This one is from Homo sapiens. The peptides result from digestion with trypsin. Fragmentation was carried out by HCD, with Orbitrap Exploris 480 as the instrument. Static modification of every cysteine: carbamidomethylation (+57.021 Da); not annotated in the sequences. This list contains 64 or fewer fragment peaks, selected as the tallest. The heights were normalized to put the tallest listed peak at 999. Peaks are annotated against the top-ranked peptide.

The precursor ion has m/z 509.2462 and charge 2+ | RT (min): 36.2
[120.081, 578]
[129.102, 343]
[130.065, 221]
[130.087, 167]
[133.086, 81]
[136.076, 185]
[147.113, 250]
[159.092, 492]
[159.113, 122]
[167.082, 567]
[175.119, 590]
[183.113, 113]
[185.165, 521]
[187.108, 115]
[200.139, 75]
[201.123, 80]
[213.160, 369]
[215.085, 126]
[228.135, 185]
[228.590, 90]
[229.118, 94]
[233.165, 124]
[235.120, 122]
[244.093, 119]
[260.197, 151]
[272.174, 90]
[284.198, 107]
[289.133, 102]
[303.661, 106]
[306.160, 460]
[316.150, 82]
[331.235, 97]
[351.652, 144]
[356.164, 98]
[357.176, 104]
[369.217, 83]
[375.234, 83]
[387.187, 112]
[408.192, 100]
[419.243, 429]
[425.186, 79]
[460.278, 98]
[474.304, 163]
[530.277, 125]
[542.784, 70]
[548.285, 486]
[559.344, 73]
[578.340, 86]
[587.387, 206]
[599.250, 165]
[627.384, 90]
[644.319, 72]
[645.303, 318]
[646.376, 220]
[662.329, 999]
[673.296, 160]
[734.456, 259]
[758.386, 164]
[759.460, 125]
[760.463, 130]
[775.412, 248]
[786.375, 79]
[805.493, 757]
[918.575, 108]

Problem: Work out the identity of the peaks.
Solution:
mz,ion
175.119,y1
215.085,a2
289.133,y2-NH3
306.160,y2
356.164,b3
357.176,int(LNE)
419.243,y3
530.277,y4-H2O
548.285,y4
599.250,b5
644.319,y5-H2O
645.303,y5-NH3
662.329,y5
758.386,y6-NH3
775.412,y6

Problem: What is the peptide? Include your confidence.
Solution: [-17.0265]-QMLNELMR (near certain)
Probably mixed in: KAHQLWLSVEALK/3 at m/z 508.30, with y1 147.113, b2 200.139, y2 260.197, y3 331.235, y4 460.278, y5 559.344, b5 578.340, y6 646.376, y7 759.460